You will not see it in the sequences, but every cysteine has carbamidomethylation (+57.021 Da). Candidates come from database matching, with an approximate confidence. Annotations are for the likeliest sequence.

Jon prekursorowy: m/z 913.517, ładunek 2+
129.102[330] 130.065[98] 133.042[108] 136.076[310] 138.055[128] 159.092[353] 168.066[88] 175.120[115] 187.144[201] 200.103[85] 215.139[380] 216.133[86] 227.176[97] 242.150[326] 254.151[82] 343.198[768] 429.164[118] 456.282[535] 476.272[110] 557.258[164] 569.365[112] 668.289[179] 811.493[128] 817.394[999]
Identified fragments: a2 = 187.144, b2 = 215.139, SK internal = 216.133, II internal = 227.176, LQ internal = 242.150, b3 = 343.198, PEDS internal = 429.164, b4 = 456.282, y4 = 476.272, PEDSK internal = 557.258, b5 = 569.365, b7 = 811.493, y7 = 817.394
Candidate: TLQIILEVVPEDSKEL
Certainty: 0.90
Mods: none
Molecular formula: C82H140N18O28
Theoretical neutral mass: 1825.0084 Da
Cleavages seen: 7 of 15
Source protein: Cystine/glutamate transporter (Slc7a11, Q9WTR6)
Organism: Mus musculus
Precursor neutral mass: 1825.019 Da

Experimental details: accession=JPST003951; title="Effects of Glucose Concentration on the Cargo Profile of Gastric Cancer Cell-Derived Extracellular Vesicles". The biological source of the sample is Mus musculus. Experimental condition: strain: GAN-KP gastric cancer cells; material: extracellular vesicles from conditioned medium. The peptides come from proteins digested with trypsin. Instrument | Q Exactive.